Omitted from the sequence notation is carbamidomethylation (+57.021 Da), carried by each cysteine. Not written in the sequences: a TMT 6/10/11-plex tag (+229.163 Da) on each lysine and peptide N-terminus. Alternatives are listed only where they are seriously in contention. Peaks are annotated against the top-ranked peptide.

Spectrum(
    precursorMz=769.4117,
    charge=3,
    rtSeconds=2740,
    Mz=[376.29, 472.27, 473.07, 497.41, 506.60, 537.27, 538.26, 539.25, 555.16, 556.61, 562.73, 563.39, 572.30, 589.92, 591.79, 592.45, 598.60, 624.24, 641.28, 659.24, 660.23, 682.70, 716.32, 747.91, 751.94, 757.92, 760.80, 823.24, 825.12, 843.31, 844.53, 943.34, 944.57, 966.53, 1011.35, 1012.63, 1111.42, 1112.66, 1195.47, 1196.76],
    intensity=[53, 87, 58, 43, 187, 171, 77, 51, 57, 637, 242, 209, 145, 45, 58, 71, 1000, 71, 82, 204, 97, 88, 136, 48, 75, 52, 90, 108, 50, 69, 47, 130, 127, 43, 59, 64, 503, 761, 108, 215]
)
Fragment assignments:
943.34	y8
472.27	y8^2
1111.42	y10 +PA
556.61	y10^2
591.79	y11^2 +A
572.30	b3 +QDV
659.24	b4 +S
843.31	b6 +PS
1011.35	b8 +PA
562.73	b9^2 +L
1195.47	b10 +A
598.60	b10^2
682.70	b12^2 +PA
555.16	b3-NH3
641.28	b4-H2O
660.23	b4 isotope
ID: QDVSPSPALAPAPDSVEQLR (confidence 90%)
Elemental formula: C97[13C]4H165N26[15N]O34 | Error: +0.7 ppm | Share of listed intensity explained: 56% | Cleavages seen: 7 of 19 | Source protein: DENN domain-containing protein 1A (DENND1A, Q8TEH3) | Position in protein: 983-1002 | Protein's organism: Homo sapiens | Stretches of unproven order: Q1-V3, P5-S6, P7-A8, P11-A12, P13-R20

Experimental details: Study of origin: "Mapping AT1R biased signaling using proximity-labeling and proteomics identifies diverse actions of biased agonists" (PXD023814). The sample was obtained from Homo sapiens. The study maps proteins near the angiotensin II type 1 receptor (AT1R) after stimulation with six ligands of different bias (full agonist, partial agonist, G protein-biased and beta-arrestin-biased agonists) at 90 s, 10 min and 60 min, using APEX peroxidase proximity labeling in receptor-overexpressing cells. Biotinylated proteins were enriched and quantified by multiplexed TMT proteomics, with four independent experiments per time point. Conditions of this sample: material: cells (streptavidin-enriched proximity-labeled proteins); genotype: doxycycline-inducible AT1R-APEX overexpression; extract: biotin-streptavidin enrichment; method: TMT multiplexed labeling, Orbitrap. The protein sample was treated with trypsin for digestion. These are CID spectra. Fragment tolerance: 0.5 m/z.